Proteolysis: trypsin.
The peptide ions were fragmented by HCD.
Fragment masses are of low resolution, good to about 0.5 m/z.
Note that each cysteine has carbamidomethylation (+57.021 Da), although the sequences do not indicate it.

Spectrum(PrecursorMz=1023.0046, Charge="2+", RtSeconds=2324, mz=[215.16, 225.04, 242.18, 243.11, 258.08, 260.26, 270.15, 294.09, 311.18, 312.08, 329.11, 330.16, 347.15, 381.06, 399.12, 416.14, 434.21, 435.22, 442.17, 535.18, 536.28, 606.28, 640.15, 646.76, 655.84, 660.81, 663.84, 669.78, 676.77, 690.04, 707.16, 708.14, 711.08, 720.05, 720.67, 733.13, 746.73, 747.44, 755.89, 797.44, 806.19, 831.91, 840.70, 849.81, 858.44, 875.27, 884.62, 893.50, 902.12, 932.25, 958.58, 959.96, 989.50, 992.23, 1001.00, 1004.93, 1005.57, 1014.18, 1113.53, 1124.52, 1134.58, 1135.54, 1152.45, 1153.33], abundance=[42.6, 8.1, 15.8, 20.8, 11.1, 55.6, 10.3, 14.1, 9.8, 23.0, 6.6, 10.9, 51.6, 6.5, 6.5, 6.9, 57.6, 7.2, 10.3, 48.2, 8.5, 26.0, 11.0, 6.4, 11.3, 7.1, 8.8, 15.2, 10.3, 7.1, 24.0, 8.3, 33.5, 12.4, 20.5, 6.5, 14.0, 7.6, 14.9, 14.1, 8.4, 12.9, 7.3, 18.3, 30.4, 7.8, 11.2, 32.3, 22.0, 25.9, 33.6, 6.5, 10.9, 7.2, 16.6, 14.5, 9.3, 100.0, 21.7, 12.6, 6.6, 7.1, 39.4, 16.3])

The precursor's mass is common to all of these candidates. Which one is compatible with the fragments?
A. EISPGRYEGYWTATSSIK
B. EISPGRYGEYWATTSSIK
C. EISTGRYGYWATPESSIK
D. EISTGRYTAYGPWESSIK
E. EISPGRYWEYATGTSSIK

Choice A (EISPGRYEGYWTATSSIK). A count of matched b and y ions gives 22 for A, 18 for B, 12 for C, 11 for D and 16 for E.

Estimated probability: 99%
Peak assignments: a(2) (215.16), b(2)-H2O (225.04), y(2)-H2O (242.18), b(2) (243.11), y(2) (260.26), b(3)-H2O (312.08), y(3)-H2O (329.11), b(3) or y(3)-NH3 (330.16), y(3) (347.15), a(4) (399.12), y(4)-H2O (416.14), y(4) (434.21), y(4) 13C (435.22), y(5) (535.18), y(5) 13C (536.28), y(6) (606.28), b(6) (640.15), b(11) 2+ (669.78), b(13) 2+ (755.89), y(15) 2+ (858.44), y(8)-H2O (875.27), y(8) (893.50), y(16) 2+ (902.12), b(8) (932.25), y(17) 2+ (958.58), b(9) (989.50), prec-H2O 2+ (1014.18), y(10) (1113.53), a(10) (1124.52), b(10)-H2O (1134.58), b(10)-NH3 (1135.54), b(10) (1152.45), b(10) 13C (1153.33)